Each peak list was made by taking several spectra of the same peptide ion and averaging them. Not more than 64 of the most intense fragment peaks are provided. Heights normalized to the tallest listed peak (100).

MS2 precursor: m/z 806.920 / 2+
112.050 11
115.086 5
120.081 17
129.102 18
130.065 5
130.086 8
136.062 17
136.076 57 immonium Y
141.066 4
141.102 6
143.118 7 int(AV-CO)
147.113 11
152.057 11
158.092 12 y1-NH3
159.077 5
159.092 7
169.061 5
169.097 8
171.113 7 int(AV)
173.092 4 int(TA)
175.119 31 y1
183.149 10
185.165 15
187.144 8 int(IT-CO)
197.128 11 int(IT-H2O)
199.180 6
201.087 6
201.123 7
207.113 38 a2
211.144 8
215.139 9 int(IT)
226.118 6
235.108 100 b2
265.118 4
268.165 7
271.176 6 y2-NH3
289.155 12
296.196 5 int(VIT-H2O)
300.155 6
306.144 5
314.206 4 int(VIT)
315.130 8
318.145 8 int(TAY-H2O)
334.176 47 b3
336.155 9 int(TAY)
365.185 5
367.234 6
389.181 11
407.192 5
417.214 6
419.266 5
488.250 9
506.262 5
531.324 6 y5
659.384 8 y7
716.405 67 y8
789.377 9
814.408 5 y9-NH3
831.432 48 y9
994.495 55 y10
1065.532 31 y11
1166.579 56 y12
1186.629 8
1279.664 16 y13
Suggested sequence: YAVITAYN[Deamidated]GGAGSVLR (prob. 0.99)
Mods: deamidation on N8
Cleavages seen: 10 of 15
From protein: Membrane-bound lytic murein transglycosylase C (mltC, P0C066)
Residues: 293-308
Order not shown by the fragments: Y1-A2, G10-A11, G12-L15

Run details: Organism: Escherichia coli. These are HCD spectra.